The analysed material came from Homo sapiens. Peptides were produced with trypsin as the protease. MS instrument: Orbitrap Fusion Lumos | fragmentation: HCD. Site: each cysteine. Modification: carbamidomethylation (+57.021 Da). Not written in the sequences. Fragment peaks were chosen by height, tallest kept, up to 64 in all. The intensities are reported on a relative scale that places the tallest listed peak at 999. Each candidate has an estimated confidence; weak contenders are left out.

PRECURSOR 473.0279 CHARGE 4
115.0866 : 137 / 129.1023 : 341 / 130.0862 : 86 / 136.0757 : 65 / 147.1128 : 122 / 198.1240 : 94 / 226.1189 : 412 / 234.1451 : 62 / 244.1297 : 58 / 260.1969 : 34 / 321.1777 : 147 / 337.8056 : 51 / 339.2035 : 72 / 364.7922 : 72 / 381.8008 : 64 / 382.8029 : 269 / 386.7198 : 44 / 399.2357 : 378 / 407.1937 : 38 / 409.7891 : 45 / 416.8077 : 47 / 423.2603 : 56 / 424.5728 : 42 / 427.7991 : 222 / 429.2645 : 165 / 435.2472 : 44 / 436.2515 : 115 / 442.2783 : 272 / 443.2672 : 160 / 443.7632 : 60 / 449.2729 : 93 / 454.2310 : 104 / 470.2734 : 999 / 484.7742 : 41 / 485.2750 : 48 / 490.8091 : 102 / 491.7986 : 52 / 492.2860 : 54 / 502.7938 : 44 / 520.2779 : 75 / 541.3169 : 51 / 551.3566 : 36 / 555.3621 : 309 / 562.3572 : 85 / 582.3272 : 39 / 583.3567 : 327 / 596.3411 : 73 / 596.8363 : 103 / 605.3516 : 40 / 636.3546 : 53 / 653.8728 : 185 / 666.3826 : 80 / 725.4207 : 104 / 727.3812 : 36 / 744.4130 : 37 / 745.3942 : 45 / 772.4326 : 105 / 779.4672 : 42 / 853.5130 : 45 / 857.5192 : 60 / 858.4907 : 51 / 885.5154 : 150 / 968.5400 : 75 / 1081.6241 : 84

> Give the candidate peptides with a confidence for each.
RIEAIPQIDKYLKSSK
Conf.: almost certain, 99%
Could also be: n/a

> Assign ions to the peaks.
ion	m/z
y1-H2O	129.1023
y1-NH3	130.0862
imm(Y)	136.0757
y1	147.1128
PQ-CO internal	198.1240
PQ internal	226.1189
y2	234.1451
DK internal	244.1297
y3	321.1777
IPQ internal	339.2035
b3	399.2357
DKY internal	407.1937
y11^3+	436.2515
a4	442.2783
y4	449.2729
PQID internal	454.2310
b4	470.2734
y8^2+	484.7742
QIDK internal	485.2750
YLKS internal	492.2860
IDKY internal	520.2779
y9^2+	541.3169
a5	555.3621
y5	562.3572
PQIDK internal	582.3272
b5	583.3567
y10-H2O^2+	596.3411
y10-NH3^2+	596.8363
y10^2+	605.3516
y11^2+	653.8728
y6	725.4207
PQIDKY internal	745.3942
y7	853.5130
y15-NH3^2+	858.4907
y8	968.5400
y9	1081.6241

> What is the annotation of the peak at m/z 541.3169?
Ion y9^2+ is the peak at m/z 541.3169: the last 9 residues (IDKYLKSSK), charge 2+.